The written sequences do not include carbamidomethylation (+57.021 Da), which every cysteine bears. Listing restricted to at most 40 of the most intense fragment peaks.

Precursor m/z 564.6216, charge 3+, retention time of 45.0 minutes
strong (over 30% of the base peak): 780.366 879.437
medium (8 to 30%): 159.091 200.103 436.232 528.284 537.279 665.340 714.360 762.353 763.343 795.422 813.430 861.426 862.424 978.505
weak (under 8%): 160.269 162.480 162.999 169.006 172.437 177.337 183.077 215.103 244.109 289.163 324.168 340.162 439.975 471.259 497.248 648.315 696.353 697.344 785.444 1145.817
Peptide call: AQSALGWVVDQTFNR [high]
Elemental formula: C75H114N22O23 | Explained intensity: 87% | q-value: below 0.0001 | From protein: Arginine biosynthesis bifunctional protein ArgJ (argJ, A0A0D8FSV9) | Position in protein: 200-214 | Species: Ferrimicrobium acidiphilum | Measured neutral mass: 1690.843 Da
Peak labels:
159.091 W immonium
183.077 b2-NH3
200.103 b2
215.103 internal-VD
244.109 internal-GW
289.163 y2
324.168 y5-H2O^2
340.162 b4-H2O
436.232 y3
471.259 b5
528.284 b6
537.279 y4
648.315 y5-NH3
665.340 y5
696.353 b7-H2O
714.360 b7
762.353 y6-H2O
763.343 y6-NH3
780.366 y6
795.422 b8-H2O
813.430 b8
861.426 y7-H2O
879.437 y7
978.505 y8

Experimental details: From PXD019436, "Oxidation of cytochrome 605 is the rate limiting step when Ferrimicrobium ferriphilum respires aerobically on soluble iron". The origin of the sample is Ferrimicrobium acidiphilum DSM 19497. The sample: strain: DSM 19497; material: cells. Enzymatic digestion was performed using trypsin. The mass spectrometer used was Orbitrap Fusion, with HCD as the fragmentation method.